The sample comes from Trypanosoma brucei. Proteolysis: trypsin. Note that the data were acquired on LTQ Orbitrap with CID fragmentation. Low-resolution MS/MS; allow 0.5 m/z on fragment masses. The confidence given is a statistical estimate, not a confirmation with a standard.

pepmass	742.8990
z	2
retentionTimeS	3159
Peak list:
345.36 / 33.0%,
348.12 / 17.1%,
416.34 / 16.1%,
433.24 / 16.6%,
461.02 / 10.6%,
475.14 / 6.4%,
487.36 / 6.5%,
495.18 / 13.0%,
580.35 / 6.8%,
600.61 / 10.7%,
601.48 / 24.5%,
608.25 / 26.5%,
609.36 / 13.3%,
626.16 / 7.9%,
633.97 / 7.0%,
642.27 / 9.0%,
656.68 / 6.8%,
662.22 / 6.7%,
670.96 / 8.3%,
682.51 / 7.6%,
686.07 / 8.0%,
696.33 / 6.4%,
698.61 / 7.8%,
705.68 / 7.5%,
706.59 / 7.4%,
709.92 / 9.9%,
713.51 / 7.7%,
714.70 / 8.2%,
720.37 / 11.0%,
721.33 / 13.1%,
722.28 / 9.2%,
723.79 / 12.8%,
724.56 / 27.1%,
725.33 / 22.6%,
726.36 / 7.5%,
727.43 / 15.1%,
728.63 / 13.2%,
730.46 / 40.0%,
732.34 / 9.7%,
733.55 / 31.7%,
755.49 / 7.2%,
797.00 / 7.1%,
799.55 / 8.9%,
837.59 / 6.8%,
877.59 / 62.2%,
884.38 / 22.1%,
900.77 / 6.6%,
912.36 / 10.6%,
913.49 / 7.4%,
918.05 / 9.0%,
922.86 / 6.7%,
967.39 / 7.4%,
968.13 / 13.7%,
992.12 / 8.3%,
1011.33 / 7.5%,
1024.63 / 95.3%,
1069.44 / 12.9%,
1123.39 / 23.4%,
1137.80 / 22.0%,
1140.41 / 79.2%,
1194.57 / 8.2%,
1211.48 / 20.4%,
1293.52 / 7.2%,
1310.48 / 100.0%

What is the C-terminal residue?
Arginine (R).

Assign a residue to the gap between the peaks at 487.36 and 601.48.
The two peaks differ by 114.12; this matches asparagine (N), residue mass 114.04.

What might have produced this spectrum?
{"YAIIFFENAAAVR": "confident, 99%"}

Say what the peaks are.
345.36 [y(3)], 348.12 [b(3)], 416.34 [y(4)], 433.24 [a(4)], 487.36 [y(5)], 580.35 [a(5)], 601.48 [y(6)], 608.25 [b(5)], 609.36 [b(5) iso1], 626.16 [y(11)++], 713.51 [y(7)-NH3], 727.43 [a(6)], 730.46 [y(7)], 733.55 [precursor-H2O++], 755.49 [b(6)], 877.59 [y(8)], 884.38 [b(7)], 1024.63 [y(9)], 1069.44 [b(9)], 1137.80 [y(10)], 1140.41 [b(10)], 1194.57 [b(11)-NH3], 1211.48 [b(11)], 1293.52 [b(12)-NH3], 1310.48 [b(12)]

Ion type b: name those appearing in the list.
b3, b5, b6, b7, b9, b10, b11 and b12.

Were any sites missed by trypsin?
None were missed.

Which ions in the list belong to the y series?
y3, y4, y5, y6, y7, y8, y9, y10 and y11.

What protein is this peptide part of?
RNA-binding protein (Tb11.01.5590, Q382D5), residues 110 to 122; the same sequence is also encoded elsewhere (other genes: 1).